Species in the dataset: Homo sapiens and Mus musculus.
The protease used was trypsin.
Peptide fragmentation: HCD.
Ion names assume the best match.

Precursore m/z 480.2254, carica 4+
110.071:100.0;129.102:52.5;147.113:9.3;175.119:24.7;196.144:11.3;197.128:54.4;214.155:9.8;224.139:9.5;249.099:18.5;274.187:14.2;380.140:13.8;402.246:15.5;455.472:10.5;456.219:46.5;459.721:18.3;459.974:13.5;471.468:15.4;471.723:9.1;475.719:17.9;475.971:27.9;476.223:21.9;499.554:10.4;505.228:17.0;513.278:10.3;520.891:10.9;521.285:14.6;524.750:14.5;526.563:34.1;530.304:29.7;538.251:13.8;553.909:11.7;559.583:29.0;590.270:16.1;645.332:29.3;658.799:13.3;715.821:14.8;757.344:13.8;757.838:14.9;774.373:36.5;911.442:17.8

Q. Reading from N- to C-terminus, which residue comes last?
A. Arginine, R.

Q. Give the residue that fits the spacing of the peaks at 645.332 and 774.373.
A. Delta = 129.041; match: glutamate (E) (residue mass 129.043).

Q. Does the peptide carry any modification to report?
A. Yes, the peptide is modified: oxidation on M4.

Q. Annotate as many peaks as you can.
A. 175.119 y1+ +R; 274.187 y2+ +V; 402.246 y3+ +Q; 530.304 y4+ +Q; 645.332 y5+ +D; 774.373 y6+ +E; 456.219 y7++ +H; 524.750 y8++ +H; 590.270 y9++ +M; 658.799 y10++ +H; 715.821 y11++ +N; 526.563 y12+++ +M(+15.99); 559.583 y13+++ +V; 513.278 y4-NH3+; 757.344 y6-NH3+; 224.139 b2-H2O+; 214.155 a2+; 475.719 precursor-H2O++++; 475.971 precursor-NH3++++; 110.071 Imm-H; 476.223 precursor-NH3++++ 13C

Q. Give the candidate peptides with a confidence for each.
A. QLVM(+15.99)NHMHHEDQQVR (confidence 99%)

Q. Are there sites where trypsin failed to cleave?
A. None present.

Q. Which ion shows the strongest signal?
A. m/z 110.071 is labelled Imm-H, which refers to the immonium ion of histidine.

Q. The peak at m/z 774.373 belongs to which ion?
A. m/z 774.373 is due to y6+, that is, the last 6 residues (EDQQVR), charge 1+.